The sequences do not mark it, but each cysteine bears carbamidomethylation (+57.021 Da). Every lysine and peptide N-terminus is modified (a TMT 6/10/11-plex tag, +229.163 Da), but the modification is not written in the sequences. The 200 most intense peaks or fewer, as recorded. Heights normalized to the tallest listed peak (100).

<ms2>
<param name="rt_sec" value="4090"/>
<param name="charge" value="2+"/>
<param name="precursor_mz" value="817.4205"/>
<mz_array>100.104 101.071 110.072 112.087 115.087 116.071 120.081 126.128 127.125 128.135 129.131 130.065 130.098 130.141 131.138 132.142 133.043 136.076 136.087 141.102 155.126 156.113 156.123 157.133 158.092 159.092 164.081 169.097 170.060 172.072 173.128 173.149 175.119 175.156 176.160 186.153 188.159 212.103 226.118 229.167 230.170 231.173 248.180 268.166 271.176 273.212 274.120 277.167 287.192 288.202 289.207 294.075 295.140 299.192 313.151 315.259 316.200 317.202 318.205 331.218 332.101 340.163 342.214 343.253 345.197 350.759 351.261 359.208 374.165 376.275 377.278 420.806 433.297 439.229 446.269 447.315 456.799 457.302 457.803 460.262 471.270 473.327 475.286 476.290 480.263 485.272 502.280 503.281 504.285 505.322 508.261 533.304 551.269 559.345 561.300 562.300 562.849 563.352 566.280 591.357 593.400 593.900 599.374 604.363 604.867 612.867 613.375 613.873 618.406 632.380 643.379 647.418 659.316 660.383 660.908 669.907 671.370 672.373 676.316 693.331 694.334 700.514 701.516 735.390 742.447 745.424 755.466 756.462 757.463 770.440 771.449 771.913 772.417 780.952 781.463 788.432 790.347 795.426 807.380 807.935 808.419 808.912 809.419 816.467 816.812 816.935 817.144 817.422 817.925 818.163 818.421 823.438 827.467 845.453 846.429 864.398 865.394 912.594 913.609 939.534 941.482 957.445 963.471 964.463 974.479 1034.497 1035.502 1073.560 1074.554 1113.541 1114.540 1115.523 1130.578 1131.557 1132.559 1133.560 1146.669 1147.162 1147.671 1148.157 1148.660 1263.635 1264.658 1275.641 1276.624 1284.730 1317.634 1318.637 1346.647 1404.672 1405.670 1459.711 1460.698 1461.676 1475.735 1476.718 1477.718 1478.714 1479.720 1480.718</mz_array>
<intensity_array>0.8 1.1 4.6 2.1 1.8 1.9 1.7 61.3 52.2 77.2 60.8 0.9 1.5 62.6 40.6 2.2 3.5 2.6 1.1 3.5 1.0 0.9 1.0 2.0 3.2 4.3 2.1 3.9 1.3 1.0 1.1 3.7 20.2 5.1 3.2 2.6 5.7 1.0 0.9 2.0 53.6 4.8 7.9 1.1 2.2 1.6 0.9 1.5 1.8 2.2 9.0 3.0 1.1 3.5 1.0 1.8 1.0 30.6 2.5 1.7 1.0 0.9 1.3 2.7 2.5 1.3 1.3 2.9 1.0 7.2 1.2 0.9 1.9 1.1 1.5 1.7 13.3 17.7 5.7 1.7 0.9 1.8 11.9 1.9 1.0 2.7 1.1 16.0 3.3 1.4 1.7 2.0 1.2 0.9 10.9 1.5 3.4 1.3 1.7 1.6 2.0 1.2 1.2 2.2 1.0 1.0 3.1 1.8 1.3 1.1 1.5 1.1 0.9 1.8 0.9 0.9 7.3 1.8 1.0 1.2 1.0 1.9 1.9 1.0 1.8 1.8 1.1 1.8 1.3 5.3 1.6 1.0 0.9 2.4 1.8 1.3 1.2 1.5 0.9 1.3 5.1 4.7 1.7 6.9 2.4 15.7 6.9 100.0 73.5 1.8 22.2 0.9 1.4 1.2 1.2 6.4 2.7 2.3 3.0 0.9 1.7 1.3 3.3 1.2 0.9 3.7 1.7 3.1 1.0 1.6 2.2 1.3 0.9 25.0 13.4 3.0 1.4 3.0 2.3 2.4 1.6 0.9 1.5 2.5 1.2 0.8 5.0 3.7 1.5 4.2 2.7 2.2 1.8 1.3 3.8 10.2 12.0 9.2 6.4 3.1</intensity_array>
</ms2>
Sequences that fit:
  SWPAVGNCSSAIR, 99%
Mods: only the fixed ones
Monoisotopic mass: 1632.8245 Da
Cleavages seen: 11 of 12
Protein match: Hemopexin (HPX, Q3SZV7)
Residues the ladder does not order: S10-A11
Labelled peaks:
817.422  precursor(2+)
128.135  tag reporter
817.925  precursor(2+) M+1
130.141  tag reporter
126.128  tag reporter
129.131  tag reporter
230.170  whole tag
127.125  tag reporter
131.138  tag reporter
317.202  b1
1131.557  y11
818.421  precursor(2+) M+2
175.119  y1
503.281  b2
1132.559  y11 M+1
475.286  a2
289.207  a1
671.370  b4
864.398  y8
770.440  b5
808.419  precursor-H2O(2+)
1317.634  y12
231.173  whole tag M+1
159.092  immonium W
1318.637  a11
1034.497  y10
133.043  immonium C(cam)
504.285  b2 M+1
963.471  y9
158.092  y1-NH3
1133.560  y11 M+2
485.272  b2-H2O
318.205  b1 M+1
1114.540  y11-H2O M+1
1459.711  b12
132.142  tag reporter M+1
288.202  y2
271.176  y2-NH3
112.087  immonium R-NH3
533.304  y5
476.290  a2 M+1
672.373  b4 M+1
742.447  a5
1035.502  y10 M+1
566.280  y11(2+)
1113.541  y11-H2O
771.449  b5 M+1
643.379  a4
446.269  y4
1346.647  b11
827.467  b6
342.214  y3-NH3
693.331  y6
790.347  y7-NH3
439.229  internal-PAVGN
268.166  internal-PAV
332.101  internal-GNC
694.334  y6 M+1
807.380  y7
659.316  y12(2+)

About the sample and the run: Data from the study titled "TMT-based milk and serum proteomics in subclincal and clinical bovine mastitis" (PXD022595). Origin (species): Bos taurus. The sample: material: serum. Enzymatic digestion was performed using trypsin. Instrument: Q Exactive.